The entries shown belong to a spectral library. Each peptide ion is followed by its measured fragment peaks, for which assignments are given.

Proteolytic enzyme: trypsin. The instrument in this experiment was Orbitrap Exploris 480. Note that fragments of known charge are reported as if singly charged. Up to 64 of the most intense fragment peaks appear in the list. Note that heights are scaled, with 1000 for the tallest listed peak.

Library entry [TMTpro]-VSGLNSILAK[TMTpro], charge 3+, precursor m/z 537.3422
115.815 <47>
143.337 <48>
143.456 <48>
149.394 <47>
149.820 <46>
156.149 <144>
157.061 <60>
163.956 <52>
164.637 <47>
169.261 <46>
184.071 <68> = NS-18 internal
202.082 <72> = NS internal
206.156 <47>
209.772 <44>
210.717 <77>
227.074 <108>
227.084 <315>
230.170 <183>
259.537 <44>
305.213 <121> = intact tag
321.208 <52>
323.224 <111>
331.214 <51>
336.219 <91>
351.549 <45>
364.216 <52>
382.279 <530>
404.283 <259> = b1
431.751 <159>
451.319 <599> = y1
492.363 <217>
522.356 <1000> = y2
526.009 <56>
548.335 <666> = b3
633.426 <99> = a4
635.440 <648> = y3
661.418 <703> = b4
676.400 <59>
737.558 <49>
775.460 <428> = b5
825.624 <50>
832.147 <50>
834.493 <54> = a6
844.483 <942> = b6-18
862.493 <595> = b6
905.390 <51>
1343.170 <51>
1459.121 <56>
Conf.: confident, 99%

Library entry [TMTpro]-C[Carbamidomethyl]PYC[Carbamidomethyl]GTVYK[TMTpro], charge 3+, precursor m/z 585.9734
110.071 <81>
116.016 <43>
120.080 <22>
136.075 <169> = imm(Y)
155.118 <20>
159.076 <20> = GT internal
173.128 <59> = TV-28 internal
178.053 <15>
201.123 <12> = TV internal
210.025 <42>
212.139 <20>
218.059 <25> = C[Carbamidomethyl]G internal
219.129 <18>
227.077 <88>
230.170 <119>
233.127 <163> = PY-28 internal
233.180 <14>
235.143 <33>
240.134 <18>
261.122 <21> = PY internal
278.149 <23>
290.111 <19>
301.096 <156> = C[Carbamidomethyl]GT-18 internal
305.214 <111> = intact tag
319.106 <40> = C[Carbamidomethyl]GT internal
320.224 <18>
321.208 <15>
322.241 <21>
323.224 <43>
330.144 <43>
371.696 <31>
372.169 <23>
374.235 <49>
388.287 <40>
392.238 <19>
418.297 <107>
421.153 <18> = PYC[Carbamidomethyl] internal
426.205 <20>
427.297 <18>
437.249 <57> = a1
451.319 <507> = y1
464.242 <24>
465.244 <1000> = b1
547.342 <20>
562.296 <137> = b2
579.377 <17>
613.378 <15>
614.382 <809> = y2
646.407 <28>
697.365 <378> = a3
713.450 <84> = y3
725.359 <481> = b3
794.381 <25>
854.508 <13>
857.393 <37> = a4
871.517 <33> = y5
885.388 <65> = b4
942.410 <55> = b5
1013.544 <13> = y6-18
1015.462 <13> = a6
1024.606 <19>
1025.447 <141> = b6-18
1043.461 <37> = b6
1096.524 <37>
Conf.: confident, 99%

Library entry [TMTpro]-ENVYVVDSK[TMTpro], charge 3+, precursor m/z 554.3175
110.071 <33>
111.249 <19>
116.070 <48>
119.049 <21>
119.065 <20>
136.075 <1000> = imm(Y)
156.076 <42>
171.149 <56>
175.119 <33>
184.108 <35>
187.107 <21> = VD-28 internal
201.122 <20>
202.082 <29>
210.025 <64>
215.103 <19> = VD internal
227.082 <89>
230.170 <118>
233.762 <19>
235.144 <54>
236.521 <26>
305.214 <125> = intact tag
321.208 <34>
323.224 <35>
336.220 <19>
356.372 <19>
365.283 <40>
370.920 <19>
396.251 <19>
404.282 <151>
434.256 <86> = b1
451.319 <418> = y1
466.265 <22>
491.277 <57>
502.278 <43>
518.326 <31>
535.324 <31>
538.351 <327> = y2
548.299 <527> = b2
562.318 <86>
562.351 <25>
580.361 <275>
619.373 <193> = a3
633.388 <27>
635.366 <50> = y3-18
647.367 <916> = b3
650.352 <32>
651.350 <58>
653.378 <380> = y3
681.386 <21>
739.382 <36>
752.445 <179> = y4
774.391 <22>
782.435 <69> = a4
790.427 <63>
810.430 <528> = b4
851.514 <22> = y5
853.430 <23>
871.441 <64>
909.498 <121> = b5
951.426 <21>
967.453 <25>
968.452 <49>
993.078 <23>
1069.191 <21>
Conf.: confident, 99%

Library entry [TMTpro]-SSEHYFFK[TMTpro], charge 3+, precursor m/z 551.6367
110.071 <1000> = imm(H)
116.177 <44>
120.080 <149> = imm(F)
121.034 <51>
124.636 <46>
125.804 <42>
136.075 <253> = imm(Y)
141.194 <51>
168.672 <51>
205.086 <50>
206.336 <50>
227.073 <95>
227.084 <243>
230.170 <132>
239.572 <46>
305.213 <123> = intact tag
312.607 <44>
323.224 <56>
355.180 <45>
359.195 <62>
388.286 <56>
451.319 <245> = y1
527.641 <78>
564.817 <47>
580.325 <143> = a3
598.386 <134> = y2
608.319 <675> = b3
745.377 <483> = b4
745.455 <155> = y3
785.181 <55>
908.519 <54> = y4
1231.465 <52>
1348.363 <57>
Conf.: confident, 99%

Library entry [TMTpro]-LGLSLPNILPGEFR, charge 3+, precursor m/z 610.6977
112.072 <119>
114.489 <118>
125.358 <120>
159.091 <393>
166.141 <115>
173.710 <113>
177.112 <115>
212.103 <682> = PN internal
227.079 <1000>
280.166 <154>
284.102 <137>
314.865 <126>
322.186 <209> = y2
323.225 <133>
418.298 <145> = b1
425.238 <179>
457.208 <121>
532.341 <252>
588.402 <255> = b3
605.303 <934> = y5
657.425 <227> = b4-18
675.435 <525> = b4
718.391 <166> = y6
723.529 <121>
732.465 <135>
770.509 <119> = b5-18
788.520 <156> = b5
937.764 <115>
1035.339 <125>
1042.571 <374> = y9
Conf.: confident, 99%